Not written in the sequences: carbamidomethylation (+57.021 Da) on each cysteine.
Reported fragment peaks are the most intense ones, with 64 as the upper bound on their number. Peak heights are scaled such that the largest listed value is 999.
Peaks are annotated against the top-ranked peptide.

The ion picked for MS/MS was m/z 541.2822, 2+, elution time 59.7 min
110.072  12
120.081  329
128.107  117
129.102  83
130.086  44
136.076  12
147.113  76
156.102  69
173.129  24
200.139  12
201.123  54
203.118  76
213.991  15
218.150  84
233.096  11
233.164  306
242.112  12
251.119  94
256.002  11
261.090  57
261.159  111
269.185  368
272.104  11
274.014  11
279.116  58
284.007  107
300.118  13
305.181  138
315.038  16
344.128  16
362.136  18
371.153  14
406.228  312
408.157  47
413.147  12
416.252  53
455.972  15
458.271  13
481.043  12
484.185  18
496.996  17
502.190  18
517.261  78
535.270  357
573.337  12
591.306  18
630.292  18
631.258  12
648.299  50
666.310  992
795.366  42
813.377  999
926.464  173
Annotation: F immonium (120.08), a1 (128.11), y1-H2O (129.10), y1-NH3 (130.09), y1 (147.11), b1 (156.10), y2-H2O (200.14), y2-NH3 (201.12), y2 (218.15), int. ME-CO (233.10), int. LF-CO (233.16), int. FM-CO (251.12), int. ME (261.09), int. LF (261.16), b2 (269.19), int. FM (279.12), y3 (305.18), int. MET-H2O (344.13), int. MET (362.14), y4 (406.23), int. FME (408.16), b3 (416.25), y5-H2O (517.26), y5 (535.27), y6-H2O (648.30), y6 (666.31), y7-H2O (795.37), y7 (813.38), y8 (926.46)
Sequence: (+42.01)-LLFMETSAK (tentative) or (+42.01)-LIFMETSAK (tentative)

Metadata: The sample is from Homo sapiens. Fragmentation type: HCD.